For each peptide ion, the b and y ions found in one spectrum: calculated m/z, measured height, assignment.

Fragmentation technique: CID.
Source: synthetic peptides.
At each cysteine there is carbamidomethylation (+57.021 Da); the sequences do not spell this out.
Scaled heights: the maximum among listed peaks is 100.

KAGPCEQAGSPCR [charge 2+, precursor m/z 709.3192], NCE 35
{335.15, 12} = y2
{354.21, 9} = b4
{432.20, 91} = y3
{519.23, 27} = y4
{532.72, 18} = y9^2
{576.26, 94} = y5
{581.24, 39} = y10^2
{609.75, 52} = y11^2
{643.29, 52} = b6
{645.27, 58} = y12^2
{647.29, 100} = y6
{771.35, 6} = b7
{775.35, 52} = y7
{842.38, 18} = b8
{899.40, 9} = b9
{904.39, 36} = y8
{986.44, 30} = b10
{1064.42, 33} = y9
{1161.48, 42} = y10
{1218.50, 73} = y11
{1243.52, 12} = b12
{1289.54, 48} = y12

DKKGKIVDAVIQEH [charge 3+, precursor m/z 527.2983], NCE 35
{156.08, 6} = y1
{244.13, 4} = b2
{285.12, 10} = y2
{313.17, 2} = y5^2
{335.72, 4} = b6^2
{372.22, 2} = b3
{385.25, 33} = b7^2
{413.18, 10} = y3
{429.25, 6} = b4
{442.76, 24} = b8^2
{455.74, 8} = y8^2
{478.28, 29} = b9^2
{512.28, 14} = y9^2
{557.34, 6} = b5
{584.36, 12} = b11^2
{604.84, 27} = y11^2
{625.33, 20} = y5
{648.39, 12} = b12^2
{668.88, 100} = y12^2
{670.42, 24} = b6
{696.37, 31} = y6
{712.91, 37} = b13^2
{732.93, 2} = y13^2
{769.49, 8} = b7
{811.39, 26} = y7
{884.52, 4} = b8
{910.46, 6} = y8
{955.56, 2} = b9
{1054.63, 2} = b10

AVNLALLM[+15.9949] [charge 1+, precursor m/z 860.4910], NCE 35
{392.22, 4} = y3
{398.24, 2} = b4
{463.26, 4} = y4
{469.28, 14} = b5
{576.34, 3} = y5
{582.36, 61} = b6
{690.39, 6} = y6
{695.45, 100} = b7

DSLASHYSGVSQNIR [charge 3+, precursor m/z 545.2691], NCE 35
{175.12, 6} = y1
{203.07, 7} = b2
{265.66, 2} = y4^2
{288.20, 7} = y2
{309.17, 38} = y5^2
{316.15, 7} = b3
{358.71, 8} = y6^2
{387.19, 15} = b4
{402.25, 25} = y3
{431.19, 11} = b8^2
{459.70, 3} = b9^2
{474.22, 2} = b5
{509.24, 53} = b10^2
{512.26, 2} = y9^2
{530.30, 29} = y4
{552.75, 5} = b11^2
{580.79, 4} = y10^2
{611.28, 1} = b6
{616.78, 8} = b12^2
{617.34, 100} = y5
{624.31, 25} = y11^2
{659.83, 67} = y12^2
{673.80, 6} = b13^2
{716.40, 73} = y6
{730.34, 14} = b14^2
{773.43, 9} = y7
{774.34, 5} = b7
{860.46, 2} = y8
{861.37, 7} = b8
{918.40, 16} = b9
{1017.46, 19} = b10
{1104.50, 1} = b11

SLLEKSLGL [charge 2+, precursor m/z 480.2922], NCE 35
{189.12, 7} = y2
{201.12, 36} = b2
{314.21, 14} = b3
{380.23, 34} = y7^2
{386.23, 2} = b7^2
{389.24, 3} = y4
{414.74, 13} = b8^2
{436.78, 9} = y8^2
{443.25, 11} = b4
{517.33, 12} = y5
{571.34, 2} = b5
{646.38, 36} = y6
{658.38, 2} = b6
{759.46, 100} = y7
{771.46, 11} = b7
{828.48, 15} = b8

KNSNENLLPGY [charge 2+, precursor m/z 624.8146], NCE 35
{239.10, 1} = y2
{336.16, 66} = y3
{449.24, 7} = y4
{505.77, 2} = b9^2
{534.28, 2} = b10^2
{800.39, 7} = b7
{913.47, 100} = b8

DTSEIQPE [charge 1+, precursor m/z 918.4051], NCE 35
{373.17, 5} = y3
{433.16, 10} = b4
{486.26, 2} = y4
{546.24, 37} = b5
{674.30, 100} = b6
{702.33, 1} = y6
{771.35, 3} = b7

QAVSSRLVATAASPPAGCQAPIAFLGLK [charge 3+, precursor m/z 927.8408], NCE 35
{578.33, 2} = b12^2
{621.84, 3} = b13^2
{648.41, 2} = y6
{670.37, 1} = b14^2
{721.89, 2} = y14^2
{742.42, 1} = b7
{754.41, 1} = b16^2
{761.49, 1} = y7
{770.42, 100} = y15^2
{813.94, 17} = y16^2
{841.49, 5} = b8
{849.46, 3} = y17^2
{858.54, 6} = y8
{862.94, 1} = b18^2
{884.97, 5} = y18^2
{912.53, 4} = b9
{962.49, 5} = b20^2
{971.02, 2} = y20^2
{1013.57, 4} = b10
{1020.55, 1} = y21^2
{1057.64, 2} = y10
{1067.56, 2} = b22^2
{1077.09, 2} = y22^2
{1084.61, 5} = b11
{1103.08, 2} = b23^2
{1155.65, 8} = b12
{1176.61, 2} = b24^2
{1198.66, 1} = y24^2
{1217.67, 2} = y11
{1233.15, 2} = b25^2
{1242.68, 33} = b13
{1261.66, 1} = b26^2
{1274.69, 4} = y12
{1318.20, 2} = b27^2
{1442.78, 4} = y14
{1539.84, 6} = y15

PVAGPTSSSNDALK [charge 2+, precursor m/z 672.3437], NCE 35
{197.13, 7} = b2
{260.20, 2} = y2
{268.17, 14} = b3
{325.19, 13} = b4
{331.23, 7} = y3
{446.26, 1} = y4
{510.25, 20} = y10^2
{523.29, 3} = b6
{538.76, 6} = y11^2
{560.30, 3} = y5
{574.28, 20} = y12^2
{610.32, 5} = b7
{623.82, 6} = y13^2
{647.34, 8} = y6
{697.35, 1} = b8
{734.37, 21} = y7
{821.40, 19} = y8
{922.45, 6} = y9
{1013.45, 12} = b11
{1019.50, 62} = y10
{1076.52, 57} = y11
{1084.49, 6} = b12
{1147.56, 100} = y12
{1197.57, 8} = b13
{1246.63, 3} = y13

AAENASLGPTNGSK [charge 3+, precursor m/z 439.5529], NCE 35
{143.08, 8} = b2
{147.11, 5} = y1
{272.12, 7} = b3
{291.17, 4} = y3
{302.16, 25} = y6^2
{330.67, 40} = y7^2
{386.17, 11} = b4
{387.21, 13} = y8^2
{405.21, 5} = y4
{430.73, 100} = y9^2
{457.20, 13} = b5
{506.26, 2} = y5
{523.27, 11} = y11^2
{544.24, 28} = b6
{587.79, 19} = y12^2
{603.31, 46} = y6
{623.31, 5} = y13^2
{657.32, 16} = b7
{660.33, 26} = y7
{714.34, 10} = b8
{773.42, 4} = y8

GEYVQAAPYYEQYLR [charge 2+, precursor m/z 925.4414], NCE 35
{350.13, 5} = b3
{449.20, 4} = b4
{451.27, 1} = y3
{577.26, 3} = b5
{579.32, 3} = y4
{648.30, 13} = b6
{701.34, 10} = y11^2
{708.37, 4} = y5
{719.34, 43} = b7
{750.88, 3} = y12^2
{832.41, 2} = y13^2
{871.43, 4} = y6
{979.45, 2} = b9
{1034.49, 1} = y7
{1131.55, 100} = y8
{1142.52, 3} = b10
{1202.58, 35} = y9
{1271.56, 2} = b11
{1273.62, 18} = y10
{1399.62, 1} = b12
{1401.68, 11} = y11
{1675.76, 2} = b14

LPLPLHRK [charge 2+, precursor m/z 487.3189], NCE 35
{147.11, 4} = y1
{211.14, 24} = b2
{277.18, 2} = y4^2
{303.21, 6} = y2
{324.23, 16} = b3
{325.71, 20} = y5^2
{382.25, 24} = y6^2
{414.27, 12} = b7^2
{421.28, 8} = b4
{430.78, 56} = y7^2
{440.27, 10} = y3
{534.36, 2} = b5
{553.36, 8} = y4
{650.41, 100} = y5
{671.42, 6} = b6
{763.49, 20} = y6
{827.53, 12} = b7
{860.55, 2} = y7